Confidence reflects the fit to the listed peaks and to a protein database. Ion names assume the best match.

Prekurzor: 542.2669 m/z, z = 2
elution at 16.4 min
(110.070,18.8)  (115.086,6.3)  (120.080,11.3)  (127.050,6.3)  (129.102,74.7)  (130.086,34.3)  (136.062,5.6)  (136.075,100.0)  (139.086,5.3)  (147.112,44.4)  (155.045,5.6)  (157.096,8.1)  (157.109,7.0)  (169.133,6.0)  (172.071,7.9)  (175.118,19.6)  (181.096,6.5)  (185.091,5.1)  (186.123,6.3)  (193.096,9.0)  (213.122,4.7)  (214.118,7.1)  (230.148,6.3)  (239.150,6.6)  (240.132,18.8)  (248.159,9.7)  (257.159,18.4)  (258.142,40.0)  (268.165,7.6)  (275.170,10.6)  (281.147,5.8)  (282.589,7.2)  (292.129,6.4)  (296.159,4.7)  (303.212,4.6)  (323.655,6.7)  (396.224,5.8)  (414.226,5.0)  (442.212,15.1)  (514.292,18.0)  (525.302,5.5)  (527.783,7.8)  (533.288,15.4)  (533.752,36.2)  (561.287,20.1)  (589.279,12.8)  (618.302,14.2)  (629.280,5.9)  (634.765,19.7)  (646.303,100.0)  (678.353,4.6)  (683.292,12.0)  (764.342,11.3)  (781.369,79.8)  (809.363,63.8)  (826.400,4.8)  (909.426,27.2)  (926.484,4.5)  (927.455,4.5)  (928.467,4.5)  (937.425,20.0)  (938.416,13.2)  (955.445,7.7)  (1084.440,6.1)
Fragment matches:
mz,ion
136.08,Y immonium
646.30,b8+
781.37,a9+
129.10,y1-H2O+
809.36,b9+
147.11,y1+
258.14,y2-NH3+
533.75,prec-NH3++
130.09,y1-NH3+
909.43,a10+
561.29,a7+
937.43,b10+
257.16,y2-H2O+
442.21,b6+
589.28,b7+
120.08,F immonium
275.17,y2+
193.10,b5++
172.07,internal GGG
323.66,b8++
292.13,internal YQ
629.28,b8-NH3+
Match: RGGGGGFGYQK (confidence 0.99)
Mods: none | Formula: C47H70N16O14 | Error: -6.0 ppm | Matched intensity: 68% | Cleavages seen: 6 of 10 | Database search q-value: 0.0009 | Organism: Homo sapiens | Observed mass: 1082.519 Da | Order taken from the database: R1-G5

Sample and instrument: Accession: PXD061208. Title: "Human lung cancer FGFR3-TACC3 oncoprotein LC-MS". Sample: Homo sapiens. Experimental condition: strain: A549; material: cell lysate immunoprecipitate; genotype: FGFR3 overexpression; extract: anti-FLAG immunoprecipitation. Enzymatic digestion was performed using trypsin. Peptides were fragmented with HCD and the spectra were recorded on Orbitrap Exploris 480.